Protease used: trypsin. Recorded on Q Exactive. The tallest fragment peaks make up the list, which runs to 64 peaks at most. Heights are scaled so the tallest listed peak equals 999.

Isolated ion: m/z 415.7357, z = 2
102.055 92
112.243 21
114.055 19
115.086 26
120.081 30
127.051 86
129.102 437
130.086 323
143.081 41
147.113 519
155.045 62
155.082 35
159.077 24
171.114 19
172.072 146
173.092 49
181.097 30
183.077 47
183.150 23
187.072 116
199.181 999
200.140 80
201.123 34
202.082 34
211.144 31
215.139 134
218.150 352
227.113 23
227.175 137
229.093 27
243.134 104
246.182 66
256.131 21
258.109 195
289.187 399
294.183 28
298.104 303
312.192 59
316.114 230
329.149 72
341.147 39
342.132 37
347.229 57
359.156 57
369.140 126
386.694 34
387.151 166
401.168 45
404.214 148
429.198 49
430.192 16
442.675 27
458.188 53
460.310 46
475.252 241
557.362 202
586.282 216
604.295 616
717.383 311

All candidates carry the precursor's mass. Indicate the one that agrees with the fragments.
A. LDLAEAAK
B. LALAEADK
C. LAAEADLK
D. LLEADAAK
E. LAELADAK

D fits best.

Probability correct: 99%
Annotation: 102.055 imm. E, 115.086 internal AA-CO, 129.102 y1-H2O, 130.086 y1-NH3, 143.081 internal AA, 147.113 y1, 159.077 internal AD-CO, 187.072 internal AD, 199.181 a2, 200.140 y2-H2O, 201.123 y2-NH3, 215.139 internal LE-CO, 218.150 y2, 227.175 b2, 243.134 internal LE, 258.109 internal ADA, 289.187 y3, 298.104 internal EAD-H2O, 316.114 internal EAD, 387.151 internal EADA, 404.214 y4, 429.198 internal LEAD, 475.252 y5, 586.282 y6-H2O, 604.295 y6, 717.383 y7